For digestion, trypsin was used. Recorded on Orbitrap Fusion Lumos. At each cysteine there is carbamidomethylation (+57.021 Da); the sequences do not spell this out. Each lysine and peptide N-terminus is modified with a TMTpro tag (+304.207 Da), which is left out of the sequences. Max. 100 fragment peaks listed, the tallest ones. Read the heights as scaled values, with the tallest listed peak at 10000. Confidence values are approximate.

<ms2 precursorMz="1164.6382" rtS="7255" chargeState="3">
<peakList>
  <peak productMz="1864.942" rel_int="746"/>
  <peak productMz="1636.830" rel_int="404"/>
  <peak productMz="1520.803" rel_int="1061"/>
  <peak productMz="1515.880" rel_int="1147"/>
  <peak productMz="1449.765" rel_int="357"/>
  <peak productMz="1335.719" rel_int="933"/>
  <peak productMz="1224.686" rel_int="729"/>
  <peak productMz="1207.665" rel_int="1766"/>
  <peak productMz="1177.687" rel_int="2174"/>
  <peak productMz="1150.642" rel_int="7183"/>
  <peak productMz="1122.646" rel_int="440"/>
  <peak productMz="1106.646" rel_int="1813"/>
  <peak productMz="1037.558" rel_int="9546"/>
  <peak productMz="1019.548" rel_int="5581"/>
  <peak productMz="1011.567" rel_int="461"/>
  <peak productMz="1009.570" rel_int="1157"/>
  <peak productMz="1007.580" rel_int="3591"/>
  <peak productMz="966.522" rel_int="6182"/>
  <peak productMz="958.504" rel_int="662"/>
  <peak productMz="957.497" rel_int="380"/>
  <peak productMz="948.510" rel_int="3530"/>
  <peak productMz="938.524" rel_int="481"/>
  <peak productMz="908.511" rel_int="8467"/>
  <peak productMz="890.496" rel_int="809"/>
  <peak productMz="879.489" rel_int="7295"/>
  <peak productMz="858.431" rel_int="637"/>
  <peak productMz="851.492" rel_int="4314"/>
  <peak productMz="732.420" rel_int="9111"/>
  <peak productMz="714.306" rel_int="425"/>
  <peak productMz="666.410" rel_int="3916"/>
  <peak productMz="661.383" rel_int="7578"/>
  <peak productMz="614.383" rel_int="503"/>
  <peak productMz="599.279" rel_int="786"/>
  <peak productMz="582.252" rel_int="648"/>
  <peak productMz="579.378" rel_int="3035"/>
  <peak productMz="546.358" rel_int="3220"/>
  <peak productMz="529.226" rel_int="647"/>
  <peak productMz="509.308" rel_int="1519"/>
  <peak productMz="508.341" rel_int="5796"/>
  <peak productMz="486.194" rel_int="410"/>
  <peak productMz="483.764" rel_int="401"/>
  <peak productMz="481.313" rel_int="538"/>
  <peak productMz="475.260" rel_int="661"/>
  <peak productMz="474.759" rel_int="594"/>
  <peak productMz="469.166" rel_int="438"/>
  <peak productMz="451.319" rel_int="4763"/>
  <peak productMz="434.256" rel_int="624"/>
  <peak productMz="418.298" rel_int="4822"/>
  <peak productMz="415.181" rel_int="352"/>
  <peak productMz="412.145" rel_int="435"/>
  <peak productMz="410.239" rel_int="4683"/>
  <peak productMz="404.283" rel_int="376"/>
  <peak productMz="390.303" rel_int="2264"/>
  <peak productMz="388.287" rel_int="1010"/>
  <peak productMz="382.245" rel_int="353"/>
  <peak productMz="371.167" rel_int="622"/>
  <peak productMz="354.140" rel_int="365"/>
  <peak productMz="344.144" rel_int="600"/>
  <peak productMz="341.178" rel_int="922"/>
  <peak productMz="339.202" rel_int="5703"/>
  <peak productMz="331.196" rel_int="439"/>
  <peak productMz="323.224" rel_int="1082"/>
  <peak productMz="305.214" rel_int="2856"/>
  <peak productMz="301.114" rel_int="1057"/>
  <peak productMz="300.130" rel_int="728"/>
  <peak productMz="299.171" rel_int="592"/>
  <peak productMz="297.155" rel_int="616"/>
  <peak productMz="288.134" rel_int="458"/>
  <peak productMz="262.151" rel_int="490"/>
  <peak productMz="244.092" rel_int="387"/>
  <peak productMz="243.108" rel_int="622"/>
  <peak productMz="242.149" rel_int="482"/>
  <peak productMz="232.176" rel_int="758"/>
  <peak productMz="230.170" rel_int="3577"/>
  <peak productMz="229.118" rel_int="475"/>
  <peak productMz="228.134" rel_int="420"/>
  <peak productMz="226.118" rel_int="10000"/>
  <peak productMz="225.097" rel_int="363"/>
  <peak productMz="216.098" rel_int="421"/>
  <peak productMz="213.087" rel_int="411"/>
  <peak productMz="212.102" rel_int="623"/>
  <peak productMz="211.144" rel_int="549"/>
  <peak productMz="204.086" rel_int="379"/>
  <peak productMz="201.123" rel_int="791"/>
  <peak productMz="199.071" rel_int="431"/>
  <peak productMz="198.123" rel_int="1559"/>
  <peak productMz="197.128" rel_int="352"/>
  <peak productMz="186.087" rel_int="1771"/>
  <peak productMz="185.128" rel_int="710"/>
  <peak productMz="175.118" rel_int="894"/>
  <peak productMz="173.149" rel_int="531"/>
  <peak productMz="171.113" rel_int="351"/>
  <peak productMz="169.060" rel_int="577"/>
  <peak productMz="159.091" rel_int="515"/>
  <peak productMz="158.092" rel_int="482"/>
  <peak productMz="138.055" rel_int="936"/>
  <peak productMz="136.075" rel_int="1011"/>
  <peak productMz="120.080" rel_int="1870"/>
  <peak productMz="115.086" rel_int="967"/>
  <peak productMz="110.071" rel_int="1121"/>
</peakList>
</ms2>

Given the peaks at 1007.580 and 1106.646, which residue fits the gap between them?
With a residue mass of 99.068, valine (V) matches the gap of 99.066.

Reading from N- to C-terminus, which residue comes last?
K = lysine.

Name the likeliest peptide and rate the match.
{"LQDAFSAIGQNADLDLPQIAVVGGQSAGK": 0.99}

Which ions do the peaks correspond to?
120.080 = imm F, 158.092 = internal-GQ-CO, 171.113 = internal-IG, 185.128 = internal-AI, 186.087 = internal-GQ, 198.123 = internal-PQ-CO, 201.123 = internal-DL-CO, 211.144 = internal-LP, 216.098 = internal-QS, 226.118 = internal-PQ, 229.118 = internal-DL, 242.149 = internal-QI, 243.108 = internal-QN, 244.092 = internal-QD, 299.171 = internal-IGQ, 300.130 = internal-GQN, 301.114 = internal-NAD, 305.214 = whole tag, 339.202 = internal-LPQ, 344.144 = internal-DLD, 371.167 = internal-GQNA, 390.303 = a1, 410.239 = internal-PQIA, 415.181 = internal-ADLD, 418.298 = b1, 451.319 = y1, 508.341 = y2, 509.308 = internal-PQIAV, 546.358 = b2, 579.378 = y3, 661.383 = b3, 666.410 = y4, 732.420 = b4, 851.492 = y6, 879.489 = b5, 890.496 = y7-H2O, 908.511 = y7, 938.524 = a6, 948.510 = b6-H2O, 966.522 = b6, 1007.580 = y8, 1009.570 = a7, 1019.548 = b7-H2O, 1037.558 = b7, 1106.646 = y9, 1122.646 = a8, 1150.642 = b8, 1177.687 = y10, 1207.665 = b9, 1335.719 = b10, 1449.765 = b11, 1515.880 = y13, 1520.803 = b12

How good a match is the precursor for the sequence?
The calculated m/z comes out at 1164.6378, for an error of +0.3 ppm.

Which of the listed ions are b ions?
b1, b2, b3, b4, b5, b6, b7, b8, b9, b10, b11 and b12.

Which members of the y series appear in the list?
y1, y2, y3, y4, y6, y7, y8, y9, y10 and y13.